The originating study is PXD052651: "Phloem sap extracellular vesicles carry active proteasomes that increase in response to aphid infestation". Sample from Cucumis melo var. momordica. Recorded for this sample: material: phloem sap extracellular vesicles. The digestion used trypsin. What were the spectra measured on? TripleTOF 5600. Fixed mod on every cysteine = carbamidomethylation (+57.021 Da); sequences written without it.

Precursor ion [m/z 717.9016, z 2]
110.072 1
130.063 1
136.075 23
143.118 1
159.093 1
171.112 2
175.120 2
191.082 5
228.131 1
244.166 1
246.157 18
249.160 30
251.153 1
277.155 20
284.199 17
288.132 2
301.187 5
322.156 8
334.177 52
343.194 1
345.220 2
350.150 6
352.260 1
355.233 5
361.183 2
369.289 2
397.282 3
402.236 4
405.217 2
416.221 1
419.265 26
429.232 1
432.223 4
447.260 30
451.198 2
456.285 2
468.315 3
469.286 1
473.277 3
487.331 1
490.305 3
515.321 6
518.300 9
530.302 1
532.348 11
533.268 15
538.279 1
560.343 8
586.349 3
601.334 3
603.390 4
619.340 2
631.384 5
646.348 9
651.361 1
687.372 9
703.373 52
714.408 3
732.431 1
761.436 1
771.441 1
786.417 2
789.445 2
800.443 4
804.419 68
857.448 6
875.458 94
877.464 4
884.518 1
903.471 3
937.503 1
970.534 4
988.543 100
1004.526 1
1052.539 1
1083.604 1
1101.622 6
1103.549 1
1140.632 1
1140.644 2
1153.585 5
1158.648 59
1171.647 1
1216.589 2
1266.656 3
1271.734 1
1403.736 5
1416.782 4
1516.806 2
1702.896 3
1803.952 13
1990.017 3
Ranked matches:
1) YLGLLATGITADAR	0.99
Modified residues: none; Elemental formula: C64H107N17O20; Monoisotopic mass: 1433.7878 Da; Bond coverage: 13 of 13; From protein: Proteasome subunit alpha type (E5676_scaffold347G001350, A0A5D3BY44); Location: 75-88; Order not shown by the fragments: none
Assigned peaks: y10 988.543; y9 875.458; y8 804.419; y12 1158.648; b3 334.177; y7 703.373; a2 249.160; b4 447.260; a4 419.265; imm Y 136.075; b2 277.155; y2 246.157; int. LGL 284.199; y5 533.268; a5 532.348; y6 646.348; b5 560.343; y9-18 857.448; y11 1101.622; int. GLLA 355.233; b6 631.384; y10-18 970.534; y4 432.223; a6 603.390; int. LGLL 397.282; y3 361.183; int. LG 171.112; b8 789.445; y1 175.120; y8-18 786.417; b7 732.431; y12-18 1140.632; y13 1271.734; y9-18(2+) 429.232; b8-18 771.441; int. LG-28 143.118; b9-18 884.518; y11-18 1083.604; b12-18 1171.647